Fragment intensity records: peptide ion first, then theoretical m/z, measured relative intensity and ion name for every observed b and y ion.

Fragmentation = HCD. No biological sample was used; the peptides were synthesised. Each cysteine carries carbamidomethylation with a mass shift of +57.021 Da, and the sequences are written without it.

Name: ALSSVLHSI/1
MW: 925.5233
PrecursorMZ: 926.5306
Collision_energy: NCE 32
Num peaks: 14
185.128 7 b2
219.134 3 y2
272.160 6 b3
356.193 100 y3
359.193 9 b4
458.261 32 b5
469.277 30 y4
568.345 5 y5
571.345 14 b6
655.377 6 y6
708.404 44 b7
742.409 8 y7
795.436 29 b8
855.493 2 y8

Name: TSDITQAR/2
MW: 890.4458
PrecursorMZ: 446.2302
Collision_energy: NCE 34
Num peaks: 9
175.119 46 y1
189.087 50 b2
246.156 12 y2
304.114 21 b3
374.215 20 y3
475.262 86 y4
588.346 62 y5
703.373 100 y6
790.405 29 y7

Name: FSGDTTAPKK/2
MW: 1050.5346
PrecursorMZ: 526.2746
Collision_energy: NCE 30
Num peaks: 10
147.113 26 y1
235.108 35 b2
372.261 34 y3
409.224 25 y8^2
443.298 9 y4
452.740 37 y9^2
544.345 11 y5
645.393 9 y6
817.441 100 y8
904.473 61 y9

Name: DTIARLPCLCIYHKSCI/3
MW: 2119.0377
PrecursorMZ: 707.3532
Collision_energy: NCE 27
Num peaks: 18
132.102 100 y1
217.082 45 b2
330.166 24 b3
404.195 35 y6^2
464.239 24 b8^2
507.260 26 y4
540.752 23 y8^2
600.797 47 b10^2
644.318 59 y5
807.382 57 y6
807.400 57 b13^2
895.947 39 y14^2
920.466 32 y7
927.472 27 b8
952.489 33 y15^2
994.979 48 b16^2
1040.556 32 b9
1080.496 33 y8

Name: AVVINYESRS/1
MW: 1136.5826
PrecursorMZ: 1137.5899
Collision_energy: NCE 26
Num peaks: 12
171.113 6 b2
262.151 10 y2
270.181 29 b3
349.183 100 y3
383.265 18 b4
478.226 7 y4
497.308 8 b5
641.289 12 y5
660.372 22 b6
755.332 8 y6
789.414 16 b7
1032.547 78 b9

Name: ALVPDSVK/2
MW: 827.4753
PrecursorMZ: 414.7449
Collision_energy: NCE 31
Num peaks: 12
147.113 9 y1
185.128 63 b2
246.181 8 y2
273.150 11 y5^2
284.197 3 b3
322.684 2 y6^2
333.213 21 y3
448.240 9 y4
496.277 1 b5
545.293 100 y5
644.361 39 y6
757.445 2 y7

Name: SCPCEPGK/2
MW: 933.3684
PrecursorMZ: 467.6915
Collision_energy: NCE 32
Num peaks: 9
147.113 25 y1
204.134 13 y2
248.070 27 b2
301.187 54 y3
344.160 21 y6^2
424.175 2 y7^2
430.230 9 y4
590.260 10 y5
687.313 100 y6